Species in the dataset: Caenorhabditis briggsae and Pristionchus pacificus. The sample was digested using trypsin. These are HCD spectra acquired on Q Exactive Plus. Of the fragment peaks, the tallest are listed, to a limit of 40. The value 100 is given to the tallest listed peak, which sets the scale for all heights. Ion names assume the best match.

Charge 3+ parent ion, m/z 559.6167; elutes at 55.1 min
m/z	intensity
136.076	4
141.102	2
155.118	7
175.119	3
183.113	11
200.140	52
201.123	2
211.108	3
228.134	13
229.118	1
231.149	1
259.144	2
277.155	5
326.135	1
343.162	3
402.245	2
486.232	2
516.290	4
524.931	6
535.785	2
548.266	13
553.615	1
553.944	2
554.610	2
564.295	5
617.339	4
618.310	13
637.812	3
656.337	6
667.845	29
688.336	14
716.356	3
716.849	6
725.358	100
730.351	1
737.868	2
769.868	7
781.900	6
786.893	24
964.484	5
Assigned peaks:
mz,ion
175.119,y1+
402.245,y3+
516.290,y4+
617.339,y5+
964.484,y8+
618.310,y10++
667.845,y11++
725.358,y12++
781.900,y13++
228.134,b2+
343.162,b3+
716.356,y12-H2O++
716.849,y12-NH3++
211.108,b2-NH3+
326.135,b3-NH3+
200.140,a2+
553.615,parent-H2O+++
553.944,parent-NH3+++
201.123,internal-LD-CO
229.118,internal-LD
486.232,internal-DVDR
136.076,Y immonium
Candidates:
1. NLDVDRPSYTNLNR | high
Formula: C70H113N23O25; Precursor mass error: +0.3 ppm; Bonds covered: 9 of 13; Observed mass: 1675.828 Da